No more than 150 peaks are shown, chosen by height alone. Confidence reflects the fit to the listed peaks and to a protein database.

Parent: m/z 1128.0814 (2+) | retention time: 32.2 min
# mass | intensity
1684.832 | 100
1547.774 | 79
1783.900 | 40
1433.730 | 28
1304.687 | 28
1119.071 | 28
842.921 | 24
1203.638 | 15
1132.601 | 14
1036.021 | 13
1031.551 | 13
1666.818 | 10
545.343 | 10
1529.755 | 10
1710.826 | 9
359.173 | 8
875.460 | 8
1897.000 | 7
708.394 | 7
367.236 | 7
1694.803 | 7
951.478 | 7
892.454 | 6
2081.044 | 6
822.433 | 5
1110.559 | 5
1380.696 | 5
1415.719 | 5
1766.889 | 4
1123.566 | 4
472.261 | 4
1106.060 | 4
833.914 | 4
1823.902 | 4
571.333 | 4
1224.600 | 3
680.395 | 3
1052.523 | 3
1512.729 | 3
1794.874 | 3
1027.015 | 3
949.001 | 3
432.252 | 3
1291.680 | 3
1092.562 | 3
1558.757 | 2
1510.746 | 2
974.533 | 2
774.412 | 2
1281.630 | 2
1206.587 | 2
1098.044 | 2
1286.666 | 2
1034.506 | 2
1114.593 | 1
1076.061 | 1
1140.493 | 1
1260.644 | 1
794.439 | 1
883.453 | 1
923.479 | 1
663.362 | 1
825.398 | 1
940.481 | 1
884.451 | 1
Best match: AIC(+71.04)IVHNETATGVTNDISAVR
Est. probability: 90%
Competing matches: none
Chemical formula: C94H159N29O33S
Calculated monoisotopic mass: 2254.1376 Da
Mass error: +4.7 ppm
Explained intensity: 92%
Backbone bonds with an ion: 17 of 20
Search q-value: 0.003
Measured neutral mass: 2254.148 Da
Identified fragments:
545.343 y5
774.412 y7
875.460 y8
974.533 y9
1031.551 y10
1132.601 y11
1203.638 y12
1304.687 y13
1433.730 y14
1547.774 y15
1684.832 y16
842.921 y16²⁺
1783.900 y17
892.454 y17²⁺
1897.000 y18
949.001 y18²⁺
1036.021 y19²⁺
1092.562 y20²⁺
359.173 b3
472.261 b4
571.333 b5
708.394 b6
822.433 b7
951.478 b8
1052.523 b9
1123.566 b10
1224.600 b11
1281.630 b12
1380.696 b13
1710.826 b16
1823.902 b17
2081.044 b20
1114.593 y11-H2O
1286.666 y13-H2O
1415.719 y14-H2O
1529.755 y15-H2O
1666.818 y16-H2O
833.914 y16-H2O²⁺
1766.889 y17-NH3
883.453 y17-H2O²⁺
940.481 y18-NH3²⁺
1027.015 y19-H2O²⁺
1034.506 b9-H2O
680.395 a6
794.439 a7
923.479 a8
1119.071 precursor-H2O²⁺

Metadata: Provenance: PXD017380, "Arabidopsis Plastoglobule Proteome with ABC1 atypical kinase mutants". The sample is from Arabidopsis thaliana. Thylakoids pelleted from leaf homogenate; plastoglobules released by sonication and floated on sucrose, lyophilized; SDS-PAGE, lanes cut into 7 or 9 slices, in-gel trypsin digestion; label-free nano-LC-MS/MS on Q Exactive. Recorded for this sample: strain: Col-0; time: 2.5 weeks growth; medium: soil, 16 hour photoperiod. The digesting enzyme was trypsin. The data come from Q Exactive.